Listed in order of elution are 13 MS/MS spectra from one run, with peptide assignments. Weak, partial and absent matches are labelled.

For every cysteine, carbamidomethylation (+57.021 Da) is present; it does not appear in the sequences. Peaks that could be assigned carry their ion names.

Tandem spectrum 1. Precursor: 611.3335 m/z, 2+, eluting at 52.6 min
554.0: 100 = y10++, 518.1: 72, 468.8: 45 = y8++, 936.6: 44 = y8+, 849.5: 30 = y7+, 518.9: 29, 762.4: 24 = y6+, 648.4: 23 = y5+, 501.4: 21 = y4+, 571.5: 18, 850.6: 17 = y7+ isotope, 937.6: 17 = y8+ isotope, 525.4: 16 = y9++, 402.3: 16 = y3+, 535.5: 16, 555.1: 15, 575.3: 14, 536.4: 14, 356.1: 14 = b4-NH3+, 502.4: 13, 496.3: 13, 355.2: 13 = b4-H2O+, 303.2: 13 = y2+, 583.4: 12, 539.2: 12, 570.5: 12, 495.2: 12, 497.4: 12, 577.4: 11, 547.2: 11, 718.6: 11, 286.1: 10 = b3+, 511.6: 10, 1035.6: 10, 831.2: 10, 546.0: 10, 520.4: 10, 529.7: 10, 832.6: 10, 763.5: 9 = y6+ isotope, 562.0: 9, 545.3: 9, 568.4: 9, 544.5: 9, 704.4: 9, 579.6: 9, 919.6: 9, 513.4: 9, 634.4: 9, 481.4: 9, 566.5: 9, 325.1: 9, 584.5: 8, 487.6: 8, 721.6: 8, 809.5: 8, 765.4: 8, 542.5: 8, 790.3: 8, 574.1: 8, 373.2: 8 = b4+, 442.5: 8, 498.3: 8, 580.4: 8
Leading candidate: N[Deamidated]GLSSNFVVRK, probability 98%
Mods: deamidation on N1; Precursor mass error: +0.9 ppm; Order taken from the database: R10-K11

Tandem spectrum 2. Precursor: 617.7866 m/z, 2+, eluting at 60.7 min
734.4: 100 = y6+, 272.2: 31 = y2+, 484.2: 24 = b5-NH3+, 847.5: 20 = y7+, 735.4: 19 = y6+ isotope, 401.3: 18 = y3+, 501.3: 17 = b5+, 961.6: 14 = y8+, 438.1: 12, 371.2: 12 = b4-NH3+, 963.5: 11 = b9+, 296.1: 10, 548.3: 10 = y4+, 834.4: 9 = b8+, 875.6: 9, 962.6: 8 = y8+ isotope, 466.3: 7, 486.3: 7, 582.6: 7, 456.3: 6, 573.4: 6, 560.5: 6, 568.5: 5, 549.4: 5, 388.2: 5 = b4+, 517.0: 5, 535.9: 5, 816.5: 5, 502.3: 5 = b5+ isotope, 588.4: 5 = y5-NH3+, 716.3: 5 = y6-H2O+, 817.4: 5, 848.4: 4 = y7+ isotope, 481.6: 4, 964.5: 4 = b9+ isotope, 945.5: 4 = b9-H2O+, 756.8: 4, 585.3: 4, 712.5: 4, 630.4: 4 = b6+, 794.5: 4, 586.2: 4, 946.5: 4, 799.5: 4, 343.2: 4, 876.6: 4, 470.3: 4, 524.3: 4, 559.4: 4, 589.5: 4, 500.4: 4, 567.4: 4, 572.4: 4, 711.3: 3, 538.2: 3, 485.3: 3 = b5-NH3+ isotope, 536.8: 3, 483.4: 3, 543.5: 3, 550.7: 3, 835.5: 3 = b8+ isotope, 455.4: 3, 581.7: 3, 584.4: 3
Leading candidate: N[Deamidated]SANIEGFEPR, probability 85% or NSAN[Deamidated]IEGFEPR, probability 10%
These differ only in where the modification sits.
Mods: deamidation on N1; Precursor mass error: -3.2 ppm; Order taken from the database: N1-A3, P10-R11

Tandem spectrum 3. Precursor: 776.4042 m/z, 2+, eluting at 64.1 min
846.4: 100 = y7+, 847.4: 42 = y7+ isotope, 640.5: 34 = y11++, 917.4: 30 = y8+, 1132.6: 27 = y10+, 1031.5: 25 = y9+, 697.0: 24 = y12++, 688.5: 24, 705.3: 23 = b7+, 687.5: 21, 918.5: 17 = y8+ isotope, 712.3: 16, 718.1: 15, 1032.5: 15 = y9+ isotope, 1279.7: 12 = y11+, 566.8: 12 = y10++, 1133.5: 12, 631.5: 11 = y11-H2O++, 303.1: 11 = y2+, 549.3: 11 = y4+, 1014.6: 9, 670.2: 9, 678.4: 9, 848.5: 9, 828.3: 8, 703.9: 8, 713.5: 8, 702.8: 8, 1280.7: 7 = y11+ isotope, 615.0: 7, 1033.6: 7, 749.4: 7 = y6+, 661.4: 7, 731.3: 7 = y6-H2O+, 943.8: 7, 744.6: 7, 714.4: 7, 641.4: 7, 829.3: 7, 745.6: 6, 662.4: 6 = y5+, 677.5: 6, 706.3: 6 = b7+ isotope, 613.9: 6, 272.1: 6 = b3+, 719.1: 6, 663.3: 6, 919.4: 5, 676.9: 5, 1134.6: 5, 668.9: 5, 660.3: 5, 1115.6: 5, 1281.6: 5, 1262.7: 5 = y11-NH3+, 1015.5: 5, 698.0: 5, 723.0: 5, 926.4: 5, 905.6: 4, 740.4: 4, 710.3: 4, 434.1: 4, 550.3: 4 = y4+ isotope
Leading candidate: SAIFTNAPSIMDRK isolated at M+1, probability 99%
Mods: none; Order taken from the database: S1-A2, M11-D12, R13-K14

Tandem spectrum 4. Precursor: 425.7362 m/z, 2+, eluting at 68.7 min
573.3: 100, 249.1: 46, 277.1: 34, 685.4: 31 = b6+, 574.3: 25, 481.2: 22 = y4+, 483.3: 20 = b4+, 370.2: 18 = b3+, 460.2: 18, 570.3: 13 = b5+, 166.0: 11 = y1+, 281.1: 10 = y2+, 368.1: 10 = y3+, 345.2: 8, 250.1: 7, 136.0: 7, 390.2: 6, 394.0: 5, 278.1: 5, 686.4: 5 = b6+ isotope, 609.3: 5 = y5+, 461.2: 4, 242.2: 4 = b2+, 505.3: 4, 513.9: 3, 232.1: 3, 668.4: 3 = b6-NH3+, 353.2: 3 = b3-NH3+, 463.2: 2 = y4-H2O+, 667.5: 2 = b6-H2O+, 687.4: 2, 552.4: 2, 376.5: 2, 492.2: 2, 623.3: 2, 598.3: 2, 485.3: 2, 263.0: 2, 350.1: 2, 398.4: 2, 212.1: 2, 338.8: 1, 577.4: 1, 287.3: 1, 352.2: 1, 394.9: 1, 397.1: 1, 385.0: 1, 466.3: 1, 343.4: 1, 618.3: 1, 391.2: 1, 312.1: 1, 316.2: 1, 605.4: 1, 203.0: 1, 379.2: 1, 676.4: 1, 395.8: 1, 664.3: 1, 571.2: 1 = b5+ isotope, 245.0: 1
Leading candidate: KLQLSDF, probability 99%
Mods: none; Precursor mass error: -2.1 ppm; Order taken from the database: K1-L2

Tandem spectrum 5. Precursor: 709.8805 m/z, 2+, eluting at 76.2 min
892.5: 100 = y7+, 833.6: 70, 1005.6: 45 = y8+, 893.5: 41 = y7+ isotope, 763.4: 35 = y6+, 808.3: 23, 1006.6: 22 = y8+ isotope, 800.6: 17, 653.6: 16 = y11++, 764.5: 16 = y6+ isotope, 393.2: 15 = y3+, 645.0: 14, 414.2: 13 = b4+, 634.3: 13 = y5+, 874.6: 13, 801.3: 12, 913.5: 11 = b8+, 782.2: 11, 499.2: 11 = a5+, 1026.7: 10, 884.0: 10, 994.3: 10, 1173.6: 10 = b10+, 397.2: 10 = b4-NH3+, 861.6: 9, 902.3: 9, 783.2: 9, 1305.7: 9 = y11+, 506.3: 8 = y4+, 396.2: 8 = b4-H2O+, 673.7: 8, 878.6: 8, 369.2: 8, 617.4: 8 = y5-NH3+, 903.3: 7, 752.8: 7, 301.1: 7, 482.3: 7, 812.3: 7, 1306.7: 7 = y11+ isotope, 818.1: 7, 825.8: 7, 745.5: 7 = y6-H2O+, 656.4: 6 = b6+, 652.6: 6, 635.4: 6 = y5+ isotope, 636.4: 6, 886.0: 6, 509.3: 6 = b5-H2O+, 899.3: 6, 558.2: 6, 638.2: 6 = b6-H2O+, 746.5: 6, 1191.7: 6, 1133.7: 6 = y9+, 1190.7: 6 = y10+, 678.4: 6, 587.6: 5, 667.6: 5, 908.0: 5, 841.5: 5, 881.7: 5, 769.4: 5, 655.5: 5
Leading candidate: LN[Deamidated]GQIEEQLFVK, probability 98%
Mods: deamidation on N2; Precursor mass error: +0.8 ppm; Order taken from the database: V11-K12

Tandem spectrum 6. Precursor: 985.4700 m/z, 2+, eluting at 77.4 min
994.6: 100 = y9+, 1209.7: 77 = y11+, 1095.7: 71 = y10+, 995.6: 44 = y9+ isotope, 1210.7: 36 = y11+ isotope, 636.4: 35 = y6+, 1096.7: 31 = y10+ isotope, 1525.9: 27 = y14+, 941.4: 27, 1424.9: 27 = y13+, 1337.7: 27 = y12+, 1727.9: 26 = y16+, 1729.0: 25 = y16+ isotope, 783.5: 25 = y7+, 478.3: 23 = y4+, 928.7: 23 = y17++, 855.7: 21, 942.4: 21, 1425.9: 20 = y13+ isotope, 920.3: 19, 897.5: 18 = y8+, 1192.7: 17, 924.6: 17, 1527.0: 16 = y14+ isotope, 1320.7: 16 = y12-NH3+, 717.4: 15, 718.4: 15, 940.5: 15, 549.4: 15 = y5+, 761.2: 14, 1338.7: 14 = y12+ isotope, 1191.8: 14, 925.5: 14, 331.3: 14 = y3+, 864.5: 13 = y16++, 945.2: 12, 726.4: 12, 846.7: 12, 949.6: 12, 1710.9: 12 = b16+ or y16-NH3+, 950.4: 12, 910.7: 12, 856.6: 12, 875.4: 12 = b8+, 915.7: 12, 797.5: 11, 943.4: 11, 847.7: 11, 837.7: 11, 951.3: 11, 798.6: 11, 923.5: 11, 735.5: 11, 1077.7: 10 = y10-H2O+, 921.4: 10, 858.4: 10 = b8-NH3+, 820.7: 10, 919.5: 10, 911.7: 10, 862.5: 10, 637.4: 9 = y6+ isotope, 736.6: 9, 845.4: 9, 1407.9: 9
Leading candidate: NQN[Deamidated]STSQNTPNFSAFAIK, probability 80% or something unlisted, probability 20%

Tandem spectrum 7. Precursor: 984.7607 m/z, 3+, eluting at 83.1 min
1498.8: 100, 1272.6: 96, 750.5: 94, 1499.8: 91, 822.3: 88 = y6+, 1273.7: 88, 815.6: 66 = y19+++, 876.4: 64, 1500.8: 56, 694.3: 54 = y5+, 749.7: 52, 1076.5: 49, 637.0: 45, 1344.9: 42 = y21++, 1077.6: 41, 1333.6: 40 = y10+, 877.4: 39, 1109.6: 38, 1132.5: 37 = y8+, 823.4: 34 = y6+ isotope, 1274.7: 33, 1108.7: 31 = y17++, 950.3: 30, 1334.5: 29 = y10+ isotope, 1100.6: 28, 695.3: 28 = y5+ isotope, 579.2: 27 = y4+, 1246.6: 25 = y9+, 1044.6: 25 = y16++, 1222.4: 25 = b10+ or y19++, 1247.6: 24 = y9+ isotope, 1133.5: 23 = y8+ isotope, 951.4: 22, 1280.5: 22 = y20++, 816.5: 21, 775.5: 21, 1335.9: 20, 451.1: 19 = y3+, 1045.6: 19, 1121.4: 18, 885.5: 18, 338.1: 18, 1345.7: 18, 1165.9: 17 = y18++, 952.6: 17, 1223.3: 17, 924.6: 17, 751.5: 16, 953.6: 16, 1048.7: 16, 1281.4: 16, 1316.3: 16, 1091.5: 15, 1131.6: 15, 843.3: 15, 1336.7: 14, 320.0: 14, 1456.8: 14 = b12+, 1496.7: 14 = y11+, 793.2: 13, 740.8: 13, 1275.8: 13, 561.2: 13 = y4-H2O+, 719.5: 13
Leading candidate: TYEDNIEKNN[Deamidated]SFYSNFYQDQFER, probability 50% or TYEDNIEKN[Deamidated]NSFYSNFYQDQFER, probability 25% or TYEDNIEKNNSFYSN[Deamidated]FYQDQFER, probability 10%
These differ only in where the modification sits.

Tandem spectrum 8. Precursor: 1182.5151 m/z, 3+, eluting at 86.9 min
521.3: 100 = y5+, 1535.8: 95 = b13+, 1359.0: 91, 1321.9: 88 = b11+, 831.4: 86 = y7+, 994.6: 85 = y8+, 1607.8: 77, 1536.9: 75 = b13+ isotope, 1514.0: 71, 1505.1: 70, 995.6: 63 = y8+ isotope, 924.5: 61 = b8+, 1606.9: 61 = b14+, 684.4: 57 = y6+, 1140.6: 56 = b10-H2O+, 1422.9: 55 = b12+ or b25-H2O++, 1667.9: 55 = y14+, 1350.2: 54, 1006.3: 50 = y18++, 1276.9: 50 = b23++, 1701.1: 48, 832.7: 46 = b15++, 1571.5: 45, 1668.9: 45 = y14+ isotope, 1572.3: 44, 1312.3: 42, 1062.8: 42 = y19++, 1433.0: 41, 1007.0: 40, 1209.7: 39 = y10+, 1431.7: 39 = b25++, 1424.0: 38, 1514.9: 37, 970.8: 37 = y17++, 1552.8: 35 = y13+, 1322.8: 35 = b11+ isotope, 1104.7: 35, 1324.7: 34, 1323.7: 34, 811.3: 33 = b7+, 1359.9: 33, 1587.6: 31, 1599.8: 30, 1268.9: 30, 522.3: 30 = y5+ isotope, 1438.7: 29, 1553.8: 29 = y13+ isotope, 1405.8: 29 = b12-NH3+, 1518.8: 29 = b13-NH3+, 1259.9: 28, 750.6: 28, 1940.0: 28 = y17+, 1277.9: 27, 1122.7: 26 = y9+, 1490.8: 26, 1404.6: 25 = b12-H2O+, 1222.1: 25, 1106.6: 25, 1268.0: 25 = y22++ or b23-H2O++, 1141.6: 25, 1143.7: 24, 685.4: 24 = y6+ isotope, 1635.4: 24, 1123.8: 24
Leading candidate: SHMPQETISFYTIAGSQDDNNSQYFYN[Deamidated]GAMK, probability 90%
Mods: deamidation on N27; Precursor mass error: +1.3 ppm; Order taken from the database: S1-T7, S9-Y11, S16-Q17, D19-N21, N27-K31

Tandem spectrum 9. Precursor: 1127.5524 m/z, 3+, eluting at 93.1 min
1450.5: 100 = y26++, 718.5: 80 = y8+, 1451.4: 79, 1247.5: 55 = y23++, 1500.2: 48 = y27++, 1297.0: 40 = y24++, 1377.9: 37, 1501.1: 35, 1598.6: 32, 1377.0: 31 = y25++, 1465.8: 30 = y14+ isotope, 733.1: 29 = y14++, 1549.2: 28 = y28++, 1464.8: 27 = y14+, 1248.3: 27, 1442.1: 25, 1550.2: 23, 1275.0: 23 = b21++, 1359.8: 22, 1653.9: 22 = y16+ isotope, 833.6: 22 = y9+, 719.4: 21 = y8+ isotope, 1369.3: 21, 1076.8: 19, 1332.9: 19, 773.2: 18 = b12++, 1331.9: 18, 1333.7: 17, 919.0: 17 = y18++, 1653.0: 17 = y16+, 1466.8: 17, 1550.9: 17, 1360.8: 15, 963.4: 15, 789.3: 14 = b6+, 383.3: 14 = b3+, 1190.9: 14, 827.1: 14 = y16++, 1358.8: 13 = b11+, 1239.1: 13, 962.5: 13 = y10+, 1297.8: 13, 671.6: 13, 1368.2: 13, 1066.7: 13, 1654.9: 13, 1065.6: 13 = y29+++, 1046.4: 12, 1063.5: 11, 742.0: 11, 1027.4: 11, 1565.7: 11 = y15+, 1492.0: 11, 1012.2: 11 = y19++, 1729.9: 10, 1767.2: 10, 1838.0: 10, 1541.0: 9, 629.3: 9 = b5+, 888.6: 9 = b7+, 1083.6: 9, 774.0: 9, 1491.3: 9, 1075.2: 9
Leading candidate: WPVVFCVNNNQWAISTPNKYEN[Deamidated]GASTIAAK, probability 90%
Mods: deamidation on N22; Precursor mass error: +1.7 ppm; Order taken from the database: N8-Q11, A13-I14, P17-Y20, G23-K30

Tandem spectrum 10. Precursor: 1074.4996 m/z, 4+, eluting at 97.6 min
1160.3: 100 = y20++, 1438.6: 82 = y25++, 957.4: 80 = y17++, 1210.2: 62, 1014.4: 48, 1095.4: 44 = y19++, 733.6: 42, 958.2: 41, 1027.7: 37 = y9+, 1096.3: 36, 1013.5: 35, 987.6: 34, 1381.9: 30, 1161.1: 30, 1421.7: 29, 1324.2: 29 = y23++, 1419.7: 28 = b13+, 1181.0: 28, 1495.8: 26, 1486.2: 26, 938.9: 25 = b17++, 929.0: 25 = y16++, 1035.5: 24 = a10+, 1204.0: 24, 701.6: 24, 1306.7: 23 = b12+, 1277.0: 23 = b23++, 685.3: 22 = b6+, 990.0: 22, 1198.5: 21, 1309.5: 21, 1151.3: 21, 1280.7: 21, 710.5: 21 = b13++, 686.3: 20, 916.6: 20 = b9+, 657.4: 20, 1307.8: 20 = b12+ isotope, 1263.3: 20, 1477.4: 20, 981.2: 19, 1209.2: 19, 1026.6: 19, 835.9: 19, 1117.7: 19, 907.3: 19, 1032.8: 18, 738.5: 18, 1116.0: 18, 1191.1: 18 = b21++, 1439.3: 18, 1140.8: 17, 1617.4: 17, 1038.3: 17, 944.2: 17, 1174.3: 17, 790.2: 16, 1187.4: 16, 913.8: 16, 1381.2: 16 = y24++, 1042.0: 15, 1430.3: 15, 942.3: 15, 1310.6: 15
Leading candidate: RENEGVSSGFDQINNNDVEYIGNYIRPADGEGN[Deamidated]SFIFR isolated at M+1, probability 50% or RENEGVSSGFDQINNNDVEYIGN[Deamidated]YIRPADGEGNSFIFR isolated at M+1, probability 20% or RENEGVSSGFDQINNNDVEYIGN[Deamidated]YIRPADGEGN[Deamidated]SFIFR, probability 10% or something unlisted, probability 20%
Deamidation and a 13C precursor both add about 1 Da.

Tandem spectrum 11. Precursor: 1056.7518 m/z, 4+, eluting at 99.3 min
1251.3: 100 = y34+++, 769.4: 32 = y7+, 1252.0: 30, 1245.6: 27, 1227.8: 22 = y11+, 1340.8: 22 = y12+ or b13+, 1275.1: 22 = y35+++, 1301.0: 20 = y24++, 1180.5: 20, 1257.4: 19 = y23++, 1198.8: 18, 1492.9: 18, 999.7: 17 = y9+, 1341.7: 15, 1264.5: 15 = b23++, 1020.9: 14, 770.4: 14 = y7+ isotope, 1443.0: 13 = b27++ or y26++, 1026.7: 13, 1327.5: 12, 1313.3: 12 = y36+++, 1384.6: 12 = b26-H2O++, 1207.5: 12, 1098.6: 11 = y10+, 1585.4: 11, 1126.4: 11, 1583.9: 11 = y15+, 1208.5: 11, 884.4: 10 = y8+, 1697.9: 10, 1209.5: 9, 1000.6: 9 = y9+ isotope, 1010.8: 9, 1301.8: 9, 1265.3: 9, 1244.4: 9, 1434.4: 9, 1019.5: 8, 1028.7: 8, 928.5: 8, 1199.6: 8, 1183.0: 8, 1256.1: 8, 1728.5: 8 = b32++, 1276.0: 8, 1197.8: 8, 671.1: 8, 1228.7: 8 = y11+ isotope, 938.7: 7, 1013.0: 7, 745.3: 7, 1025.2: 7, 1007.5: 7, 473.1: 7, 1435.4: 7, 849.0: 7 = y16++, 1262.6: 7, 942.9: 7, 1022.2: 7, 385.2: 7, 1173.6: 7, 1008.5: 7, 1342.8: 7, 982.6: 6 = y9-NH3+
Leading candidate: DATNAPDFGAHN[Deamidated]QHFSPDLTNYIIGSVIEVDDPENPGKK, probability 30% or DATNAPDFGAHNQHFSPDLTN[Deamidated]YIIGSVIEVDDPENPGKK, probability 15% or DATNAPDFGAHNQ[Deamidated]HFSPDLTNYIIGSVIEVDDPENPGKK, probability 10% or DATN[Deamidated]APDFGAHNQHFSPDLTNYIIGSVIEVDDPENPGKK, probability 10% or something unlisted, probability 35%
These differ only in where the modification sits.

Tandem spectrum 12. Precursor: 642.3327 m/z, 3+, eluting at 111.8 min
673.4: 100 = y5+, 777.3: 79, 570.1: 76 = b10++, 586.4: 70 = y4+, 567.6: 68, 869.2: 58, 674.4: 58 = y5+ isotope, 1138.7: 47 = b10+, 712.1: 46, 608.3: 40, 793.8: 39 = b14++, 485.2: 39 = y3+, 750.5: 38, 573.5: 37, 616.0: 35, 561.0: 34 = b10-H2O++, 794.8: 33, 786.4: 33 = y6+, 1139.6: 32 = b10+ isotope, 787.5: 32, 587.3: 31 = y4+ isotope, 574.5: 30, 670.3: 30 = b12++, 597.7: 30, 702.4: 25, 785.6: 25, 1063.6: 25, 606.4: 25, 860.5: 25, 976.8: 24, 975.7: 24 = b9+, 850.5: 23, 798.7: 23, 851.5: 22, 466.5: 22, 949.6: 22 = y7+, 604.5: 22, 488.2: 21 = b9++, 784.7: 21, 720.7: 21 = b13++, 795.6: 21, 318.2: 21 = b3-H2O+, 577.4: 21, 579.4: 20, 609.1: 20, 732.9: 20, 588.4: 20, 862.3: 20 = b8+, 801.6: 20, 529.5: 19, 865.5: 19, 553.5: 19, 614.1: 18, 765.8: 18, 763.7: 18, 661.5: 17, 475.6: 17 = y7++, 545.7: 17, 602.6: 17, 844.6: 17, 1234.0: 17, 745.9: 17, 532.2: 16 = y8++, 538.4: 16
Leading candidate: TSFPTNTLLYLSTFYR isolated at M+1, probability 98%
Mods: none; Order taken from the database: T1-L8, Y15-R16

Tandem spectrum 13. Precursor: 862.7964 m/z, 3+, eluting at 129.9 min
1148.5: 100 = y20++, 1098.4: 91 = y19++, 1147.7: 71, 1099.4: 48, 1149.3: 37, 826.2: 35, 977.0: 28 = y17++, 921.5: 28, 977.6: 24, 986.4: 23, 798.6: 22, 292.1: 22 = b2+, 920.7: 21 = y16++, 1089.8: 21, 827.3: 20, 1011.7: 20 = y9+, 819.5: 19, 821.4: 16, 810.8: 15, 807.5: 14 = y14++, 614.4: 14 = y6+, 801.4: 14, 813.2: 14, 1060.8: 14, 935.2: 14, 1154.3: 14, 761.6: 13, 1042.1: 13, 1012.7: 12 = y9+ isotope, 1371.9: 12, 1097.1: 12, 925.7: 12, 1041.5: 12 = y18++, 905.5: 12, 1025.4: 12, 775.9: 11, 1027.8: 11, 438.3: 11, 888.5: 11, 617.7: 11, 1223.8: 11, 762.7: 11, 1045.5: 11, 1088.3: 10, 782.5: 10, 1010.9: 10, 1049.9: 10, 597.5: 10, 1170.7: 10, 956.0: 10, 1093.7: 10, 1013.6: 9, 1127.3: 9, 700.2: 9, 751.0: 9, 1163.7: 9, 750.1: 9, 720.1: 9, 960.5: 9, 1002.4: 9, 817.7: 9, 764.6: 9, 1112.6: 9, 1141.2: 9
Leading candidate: YQVNELLLQ[Deamidated]IFNVEMHPLVASK, probability 40% or YQVNELLLQIFN[Deamidated]VEMHPLVASK, probability 30% or YQVNELLLQIFNVEMHPLVASK isolated at M+1, probability 25%

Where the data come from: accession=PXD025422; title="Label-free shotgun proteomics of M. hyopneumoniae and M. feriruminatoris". The study covers Mesomycoplasma hyopneumoniae 232 and Mycoplasma feriruminatoris. The sample: strain: 232; material: cells; medium: Hayflick medium without glucose with 0.5% sodium pyruvate; time: 48 h growth. Cleavage enzyme: trypsin. Fragment spectra were generated by CID and measured on LTQ Orbitrap Velos. Fragment masses are of low resolution, good to about 0.5 m/z.